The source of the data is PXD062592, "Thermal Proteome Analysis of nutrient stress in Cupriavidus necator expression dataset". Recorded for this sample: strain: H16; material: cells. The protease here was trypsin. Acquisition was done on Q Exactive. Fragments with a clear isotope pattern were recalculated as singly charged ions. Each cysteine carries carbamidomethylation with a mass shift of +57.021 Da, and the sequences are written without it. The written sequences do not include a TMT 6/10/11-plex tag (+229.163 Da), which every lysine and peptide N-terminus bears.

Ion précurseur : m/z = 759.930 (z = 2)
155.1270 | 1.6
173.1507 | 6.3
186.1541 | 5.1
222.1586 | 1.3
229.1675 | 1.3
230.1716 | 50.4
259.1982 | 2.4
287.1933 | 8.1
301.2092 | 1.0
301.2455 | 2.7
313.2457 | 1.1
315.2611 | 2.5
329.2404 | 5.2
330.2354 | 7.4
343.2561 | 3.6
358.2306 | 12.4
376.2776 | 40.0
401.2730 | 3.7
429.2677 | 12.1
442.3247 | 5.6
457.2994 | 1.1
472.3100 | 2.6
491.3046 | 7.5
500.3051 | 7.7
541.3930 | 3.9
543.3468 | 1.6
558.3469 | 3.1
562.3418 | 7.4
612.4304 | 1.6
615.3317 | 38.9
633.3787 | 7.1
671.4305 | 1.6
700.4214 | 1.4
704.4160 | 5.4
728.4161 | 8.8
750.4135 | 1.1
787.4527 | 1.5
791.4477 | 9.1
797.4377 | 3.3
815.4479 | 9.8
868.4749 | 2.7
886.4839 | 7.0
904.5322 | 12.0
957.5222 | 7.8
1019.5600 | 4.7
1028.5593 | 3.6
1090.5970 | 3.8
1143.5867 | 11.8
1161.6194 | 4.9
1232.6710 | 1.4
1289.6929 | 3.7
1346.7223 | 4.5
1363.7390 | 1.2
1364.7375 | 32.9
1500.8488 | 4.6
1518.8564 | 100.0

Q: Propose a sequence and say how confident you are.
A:
1. GAAADLSAAADK [confident]

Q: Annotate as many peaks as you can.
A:
230.17 → tag ion
259.20 → a1
287.19 → b1
330.24 → a2
358.23 → b2
376.28 → y1
401.27 → a3
429.27 → b3
472.31 → a4
491.30 → y2
500.31 → b4
562.34 → y3
615.33 → b5
633.38 → y4
700.42 → a6
704.42 → y5
728.42 → b6
787.45 → a7
791.45 → y6
797.44 → b7-H2O
815.45 → b7
868.47 → b8-H2O
886.48 → b8
904.53 → y7
957.52 → b9
1019.56 → y8
1028.56 → b10
1090.60 → y9
1143.59 → b11
1232.67 → y11
1518.86 → precursor

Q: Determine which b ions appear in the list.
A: b1, b2, b3, b4, b5, b6, b7, b8, b9, b10 and b11.